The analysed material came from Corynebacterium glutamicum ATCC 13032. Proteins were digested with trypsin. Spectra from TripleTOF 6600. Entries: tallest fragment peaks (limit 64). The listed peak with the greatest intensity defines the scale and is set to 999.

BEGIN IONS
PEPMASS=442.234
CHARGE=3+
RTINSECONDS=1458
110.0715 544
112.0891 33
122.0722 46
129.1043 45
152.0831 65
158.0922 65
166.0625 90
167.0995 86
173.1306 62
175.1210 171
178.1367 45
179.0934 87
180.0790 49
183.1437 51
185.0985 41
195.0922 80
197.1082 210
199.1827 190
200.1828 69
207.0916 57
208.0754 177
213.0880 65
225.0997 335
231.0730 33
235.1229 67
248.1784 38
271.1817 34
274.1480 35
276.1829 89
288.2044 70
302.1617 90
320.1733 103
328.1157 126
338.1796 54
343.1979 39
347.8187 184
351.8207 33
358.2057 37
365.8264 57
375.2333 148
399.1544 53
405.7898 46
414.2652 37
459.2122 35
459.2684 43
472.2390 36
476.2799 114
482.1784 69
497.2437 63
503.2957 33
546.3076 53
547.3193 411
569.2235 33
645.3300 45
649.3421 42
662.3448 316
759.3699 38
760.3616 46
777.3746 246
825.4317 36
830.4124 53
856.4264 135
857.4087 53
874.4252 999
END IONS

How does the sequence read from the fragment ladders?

Precursor m/z 442.234 at 3+ works out to 1323.680 Da neutral mass.

The y ladder begins at 19.018 (water plus a proton) and is read from the C-terminus:
y1 175.1210: +156.1032 = R
y2 288.2044: +113.0834 = L/I
y3 375.2333: +87.0289 = S
y4 476.2799: +101.0466 = T
y5 547.3193: +71.0394 = A
y6 662.3448: +115.0255 = D
y7 777.3746: +115.0298 = D
y8 874.4252: +97.0506 = P
Difference between MH+ and the last y ion: 450.26 = residues not identified by this step

Reading, N- to C-terminus: [gap 450.26]PDDATSLR (unresolved stretches are given as masses). Each L may be isoleucine.

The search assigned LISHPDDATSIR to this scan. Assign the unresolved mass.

Gap 450.26 -> LISH (450.259)
Its calculated mass is 1323.678 Da, and the precursor gives 1323.680.

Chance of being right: 99%
Fragment assignments: 110.0715 is Imm-H, 158.0922 is y1-NH3, 175.1210 is y1, 199.1827 is a2, 213.0880 is int(PD), 225.0997 is int(SH), 271.1817 is y2-NH3, 288.2044 is y2, 320.1733 is int(ISH-H2O), 328.1157 is int(PDD), 338.1796 is int(ISH), 358.2057 is y3-NH3, 375.2333 is y3, 476.2799 is y4, 497.2437 is y9-H2O^2+, 547.3193 is y5, 645.3300 is b6-H2O, 662.3448 is y6, 759.3699 is y7-H2O, 760.3616 is b7-H2O, 777.3746 is y7, 856.4264 is y8-H2O, 857.4087 is y8-NH3, 874.4252 is y8